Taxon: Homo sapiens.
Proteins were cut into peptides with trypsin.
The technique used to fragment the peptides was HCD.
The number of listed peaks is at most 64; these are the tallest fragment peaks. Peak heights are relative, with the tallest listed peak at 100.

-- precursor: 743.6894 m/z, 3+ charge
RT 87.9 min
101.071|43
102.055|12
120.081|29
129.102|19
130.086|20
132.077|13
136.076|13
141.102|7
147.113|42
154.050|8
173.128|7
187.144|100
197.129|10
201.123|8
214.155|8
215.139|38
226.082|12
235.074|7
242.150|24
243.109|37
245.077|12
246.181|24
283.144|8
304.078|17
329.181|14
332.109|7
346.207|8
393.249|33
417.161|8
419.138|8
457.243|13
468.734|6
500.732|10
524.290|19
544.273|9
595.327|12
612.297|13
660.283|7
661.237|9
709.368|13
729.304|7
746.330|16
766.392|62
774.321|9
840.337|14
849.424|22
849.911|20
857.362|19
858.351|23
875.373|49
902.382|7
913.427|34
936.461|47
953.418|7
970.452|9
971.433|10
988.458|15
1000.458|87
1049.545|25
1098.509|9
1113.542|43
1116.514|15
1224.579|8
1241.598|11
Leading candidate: TLNQSSDELQLSM[Oxidation]GNAMFVK (confident)
Modified residues: oxidation on M13
Formula: C93H153N25O34S2
Calculated mass: 2228.0453 Da
Precursor mass error: +0.5 ppm
Taxon: Homo sapiens
Precursor neutral mass: 2228.046 Da
Ion assignments:
101.071|43 Imm-Q
102.055|12 Imm-E
120.081|29 Imm-F
129.102|19 y1-H2O
130.086|20 y1-NH3
132.077|13 ?
136.076|13 ?
141.102|7 ?
147.113|42 y1
154.050|8 ?
173.128|7 int LS-CO
187.144|100 a2
197.129|10 y3^2
201.123|8 int LS
214.155|8 int LQ-CO
215.139|38 b2
226.082|12 ?
235.074|7 int SM[Oxidation]
242.150|24 int LQ
243.109|37 int NQ
245.077|12 int DE
246.181|24 y2
283.144|8 ?
304.078|17 ?
329.181|14 b3
332.109|7 int SDE
346.207|8 ?
393.249|33 y3
417.161|8 ?
419.138|8 int SSDE
457.243|13 b4
468.734|6 y9-CH4SO^2
500.732|10 y9^2
524.290|19 y4
544.273|9 b5
595.327|12 y5
612.297|13 y11-H2O^2
660.283|7 ?
661.237|9 ?
709.368|13 y6
729.304|7 b7-NH3
746.330|16 b7
766.392|62 y7
774.321|9 ?
840.337|14 ?
849.424|22 y8-CH4SO
849.911|20 ?
857.362|19 b8-H2O
858.351|23 b8-NH3
875.373|49 b8
902.382|7 ?
913.427|34 y8
936.461|47 y9-CH4SO
953.418|7 ?
970.452|9 b9-H2O
971.433|10 b9-NH3
988.458|15 b9
1000.458|87 y9
1049.545|25 y10-CH4SO
1098.509|9 b10-H2O
1113.542|43 y10
1116.514|15 b10
1224.579|8 y11-NH3
1241.598|11 y11